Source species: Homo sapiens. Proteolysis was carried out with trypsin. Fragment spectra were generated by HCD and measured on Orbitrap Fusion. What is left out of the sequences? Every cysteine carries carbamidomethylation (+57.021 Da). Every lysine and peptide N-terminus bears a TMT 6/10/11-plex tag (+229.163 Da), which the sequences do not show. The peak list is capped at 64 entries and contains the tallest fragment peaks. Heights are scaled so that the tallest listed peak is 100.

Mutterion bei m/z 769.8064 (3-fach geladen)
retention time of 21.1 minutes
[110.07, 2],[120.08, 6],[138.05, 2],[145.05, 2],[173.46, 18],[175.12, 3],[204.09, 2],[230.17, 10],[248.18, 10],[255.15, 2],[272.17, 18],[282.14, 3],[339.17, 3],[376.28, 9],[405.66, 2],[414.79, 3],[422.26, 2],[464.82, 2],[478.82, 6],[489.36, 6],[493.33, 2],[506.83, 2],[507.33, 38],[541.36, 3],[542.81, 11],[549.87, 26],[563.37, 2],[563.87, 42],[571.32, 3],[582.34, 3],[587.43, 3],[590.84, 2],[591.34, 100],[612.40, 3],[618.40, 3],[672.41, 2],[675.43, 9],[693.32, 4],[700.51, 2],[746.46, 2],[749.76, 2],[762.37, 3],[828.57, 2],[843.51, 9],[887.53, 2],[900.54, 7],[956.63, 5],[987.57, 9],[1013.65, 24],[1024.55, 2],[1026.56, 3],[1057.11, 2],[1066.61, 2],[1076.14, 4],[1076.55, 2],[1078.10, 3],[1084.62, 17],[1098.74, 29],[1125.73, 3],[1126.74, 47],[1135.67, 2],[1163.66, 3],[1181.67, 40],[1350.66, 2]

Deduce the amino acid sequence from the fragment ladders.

For precursor m/z 769.8064 and charge 3+: neutral mass 2306.397 Da.

From a start of water plus a proton (19.018), the y ions read from the C-terminal end:
y1 376.28: +357.26 = K(+229.16)
y2 489.36: +113.08 = L/I
y3 618.40: +129.04 = E
y4 675.43: +57.03 = G
y5 746.46: +71.03 = A
y6 843.51: +97.05 = P
y7 900.54: +57.03 = G
y8 987.57: +87.03 = S
y9 1084.62: +97.05 = P
y10 1181.67: +97.05 = P
Going from the last y ion to the whole peptide (MH+): 1125.73 = a gap that this step does not resolve

Stepping through the b ions from the N-terminus, beginning from a proton (1.007):
b1 587.43: +586.42 = K(+229.16) with the terminal +229.16
b2 700.51: +113.08 = L/I
b3 828.57: +128.06 = Q
b4 956.63: +128.06 = Q
b5 1013.65: +57.02 = G
b6 1126.74: +113.09 = L/I

The matching sequence is KLQQGIPPSGPAGELK, which has a calculated mass of 2306.393 Da. The masses do not tell L from I, so that choice is not read from the ladders.

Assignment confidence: secure
Peak annotations: 230.17 = cleaved tag; 282.14 = internal-PPS; 339.17 = internal-PPSG; 376.28 = y1; 414.79 = b3²⁺; 422.26 = y6²⁺; 478.82 = b4²⁺; 489.36 = y2; 507.33 = b5²⁺; 542.81 = y9²⁺; 563.87 = b6²⁺; 582.34 = y10-H2O²⁺; 587.43 = b1; 591.34 = y10²⁺; 612.40 = b7²⁺; 618.40 = y3; 675.43 = y4; 700.51 = b2; 746.46 = y5; 828.57 = b3; 843.51 = y6; 900.54 = y7; 956.63 = b4; 987.57 = y8; 1013.65 = b5; 1066.61 = y9-H2O; 1084.62 = y9; 1098.74 = a6; 1126.74 = b6; 1163.66 = y10-H2O; 1181.67 = y10